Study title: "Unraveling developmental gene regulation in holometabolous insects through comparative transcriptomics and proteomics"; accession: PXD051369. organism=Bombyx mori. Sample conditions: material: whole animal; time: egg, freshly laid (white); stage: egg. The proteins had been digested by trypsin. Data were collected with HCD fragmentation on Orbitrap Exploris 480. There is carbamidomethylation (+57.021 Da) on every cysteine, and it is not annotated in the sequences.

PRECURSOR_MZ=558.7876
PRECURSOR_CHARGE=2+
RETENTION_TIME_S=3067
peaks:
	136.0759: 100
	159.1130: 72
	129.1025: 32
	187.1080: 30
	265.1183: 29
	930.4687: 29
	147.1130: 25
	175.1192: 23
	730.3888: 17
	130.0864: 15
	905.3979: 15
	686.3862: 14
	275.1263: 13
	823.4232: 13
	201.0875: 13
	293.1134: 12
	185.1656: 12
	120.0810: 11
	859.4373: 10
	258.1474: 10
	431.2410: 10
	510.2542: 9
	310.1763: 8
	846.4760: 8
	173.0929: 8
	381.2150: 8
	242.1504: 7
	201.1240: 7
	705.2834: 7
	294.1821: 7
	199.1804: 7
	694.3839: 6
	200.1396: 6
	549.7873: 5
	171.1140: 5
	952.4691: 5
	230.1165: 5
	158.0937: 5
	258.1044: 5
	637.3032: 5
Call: SVAEGIEHFK (99%)
PTMs: none
Error: -0.4 ppm
Intensity explained: 44%
Cleavages seen: 6 of 9
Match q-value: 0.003
Order not shown by the fragments: S1-V2, G5-E7
Interpreted peaks: 120.0810 is immonium F, 129.1025 is y1-H2O, 130.0864 is y1-NH3, 147.1130 is y1, 159.1130 is a2, 187.1080 is b2, 258.1474 is b3, 294.1821 is y2, 431.2410 is y3, 549.7873 is precursor-H2O^2+, 730.3888 is y6, 859.4373 is y7, 930.4687 is y8